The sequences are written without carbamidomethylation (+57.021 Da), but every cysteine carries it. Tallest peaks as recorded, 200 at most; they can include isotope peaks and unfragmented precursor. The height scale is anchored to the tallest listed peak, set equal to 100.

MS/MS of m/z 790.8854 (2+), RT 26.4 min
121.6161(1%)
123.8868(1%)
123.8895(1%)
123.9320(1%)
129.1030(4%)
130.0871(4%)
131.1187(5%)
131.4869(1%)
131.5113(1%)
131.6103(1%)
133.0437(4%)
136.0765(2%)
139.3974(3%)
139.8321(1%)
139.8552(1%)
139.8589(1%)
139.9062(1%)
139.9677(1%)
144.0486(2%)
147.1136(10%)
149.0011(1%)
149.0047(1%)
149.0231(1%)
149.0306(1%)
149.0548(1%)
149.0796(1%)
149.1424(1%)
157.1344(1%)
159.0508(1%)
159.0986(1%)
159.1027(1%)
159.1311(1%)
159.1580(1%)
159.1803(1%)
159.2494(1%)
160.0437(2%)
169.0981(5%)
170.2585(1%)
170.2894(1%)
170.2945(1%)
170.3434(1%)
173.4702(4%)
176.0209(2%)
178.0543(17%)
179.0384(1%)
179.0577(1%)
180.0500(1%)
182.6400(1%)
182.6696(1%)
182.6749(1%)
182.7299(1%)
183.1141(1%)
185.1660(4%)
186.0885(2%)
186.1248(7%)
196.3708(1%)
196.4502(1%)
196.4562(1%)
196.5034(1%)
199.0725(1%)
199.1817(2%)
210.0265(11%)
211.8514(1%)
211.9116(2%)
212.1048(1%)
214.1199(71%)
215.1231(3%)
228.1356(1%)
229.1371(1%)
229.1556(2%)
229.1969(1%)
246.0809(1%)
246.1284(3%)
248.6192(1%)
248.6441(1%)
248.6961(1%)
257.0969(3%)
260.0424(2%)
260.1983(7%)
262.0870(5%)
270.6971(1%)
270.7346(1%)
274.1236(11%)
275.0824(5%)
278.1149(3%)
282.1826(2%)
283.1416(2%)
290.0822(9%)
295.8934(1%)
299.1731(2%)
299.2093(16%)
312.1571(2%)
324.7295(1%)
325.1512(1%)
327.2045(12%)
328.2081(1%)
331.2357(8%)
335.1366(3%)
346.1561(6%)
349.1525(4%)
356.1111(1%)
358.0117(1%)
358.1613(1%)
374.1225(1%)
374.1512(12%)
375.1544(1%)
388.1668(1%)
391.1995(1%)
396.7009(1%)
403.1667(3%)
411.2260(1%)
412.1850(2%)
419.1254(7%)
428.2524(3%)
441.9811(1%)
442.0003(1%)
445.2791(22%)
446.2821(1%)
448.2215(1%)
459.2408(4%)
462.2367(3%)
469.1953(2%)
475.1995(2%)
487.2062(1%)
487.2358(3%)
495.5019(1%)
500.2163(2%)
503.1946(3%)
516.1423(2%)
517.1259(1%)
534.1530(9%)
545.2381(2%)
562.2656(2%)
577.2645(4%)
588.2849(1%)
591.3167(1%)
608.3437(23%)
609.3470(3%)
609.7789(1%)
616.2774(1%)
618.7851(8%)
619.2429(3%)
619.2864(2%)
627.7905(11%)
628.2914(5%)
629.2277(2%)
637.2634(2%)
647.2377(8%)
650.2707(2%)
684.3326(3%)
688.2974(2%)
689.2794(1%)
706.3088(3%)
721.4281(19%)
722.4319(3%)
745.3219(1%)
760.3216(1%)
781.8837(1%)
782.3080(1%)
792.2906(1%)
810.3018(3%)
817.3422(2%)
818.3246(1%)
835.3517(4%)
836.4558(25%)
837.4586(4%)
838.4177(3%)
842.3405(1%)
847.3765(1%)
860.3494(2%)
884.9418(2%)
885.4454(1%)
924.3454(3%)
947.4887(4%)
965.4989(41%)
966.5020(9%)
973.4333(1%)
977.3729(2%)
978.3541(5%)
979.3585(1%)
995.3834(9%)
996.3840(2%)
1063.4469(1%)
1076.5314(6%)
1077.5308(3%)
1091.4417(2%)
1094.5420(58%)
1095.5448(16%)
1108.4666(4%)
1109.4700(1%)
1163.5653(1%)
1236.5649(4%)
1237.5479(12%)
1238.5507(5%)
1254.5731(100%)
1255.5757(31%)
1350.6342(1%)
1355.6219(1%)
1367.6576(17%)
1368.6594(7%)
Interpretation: GGVICEEDLYNAIK (0.99)
Mods: only the fixed ones; Chemical formula: C68H109N17O24S; Calculated mass: 1579.7552 Da; Error: +0.7 ppm; Explained intensity: 71%; Bond coverage: 11 of 13; Residues whose order the peaks leave open: G1-V3
Fragment matches:
147.11	y(1)
260.20	y(2)
331.24	y(3)
445.28	y(4)
608.34	y(5)
721.43	y(6)
836.46	y(7)
965.50	y(8)
1094.54	y(9)
1254.57	y(10)
627.79	y(10)^2
1367.66	y(11)
684.33	y(11)^2
214.12	b(3)
327.20	b(4)
487.24	b(5)
616.28	b(6)
745.32	b(7)
860.35	b(8)
973.43	b(9)
129.10	y(1)-18
130.09	y(1)-17
428.25	y(4)-17
591.32	y(5)-17
947.49	y(8)-18
1076.53	y(9)-18
1236.56	y(10)-18
1237.55	y(10)-17
618.79	y(10)-18^2
1350.63	y(11)-17
842.34	b(8)-18
186.12	a(3)
299.21	a(4)
459.24	a(5)
588.28	a(6)
781.88	prec-18^2
186.09	internal NA
246.13	internal IC-28
262.09	internal CE-28
274.12	internal IC
278.11	internal YN
290.08	internal CE
299.17	internal NAI
349.15	internal YNA
356.11	internal EED-18
358.16	internal EDL
374.12	internal EED
391.20	internal LYN
403.17	internal ICE
419.13	internal CEE
462.24	internal LYNA
487.21	internal EEDL
534.15	internal CEED
133.04	imm. C(cam)
136.08	imm. Y
215.12	b(3) isotope
328.21	b(4) isotope
446.28	y(4) isotope
609.35	y(5) isotope
619.29	y(10)-18^2 isotope
628.29	y(10)^2 isotope
722.43	y(6) isotope
837.46	y(7) isotope
966.50	y(8) isotope
1077.53	y(9)-18 isotope
1095.54	y(9) isotope
1238.55	y(10)-17 isotope
1255.58	y(10) isotope
1368.66	y(11) isotope

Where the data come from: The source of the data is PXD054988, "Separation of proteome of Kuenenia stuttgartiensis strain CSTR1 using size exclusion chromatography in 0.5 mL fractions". Taxonomy: Candidatus Kuenenia stuttgartensis. Conditions of this sample: run type: fraction series; strain: CSTR1; material: cell extract; extract: size exclusion fraction F17 (0.5 mL); fraction: F17. Digestion protease: trypsin. Fragmentation by HCD; spectra measured on Orbitrap Fusion.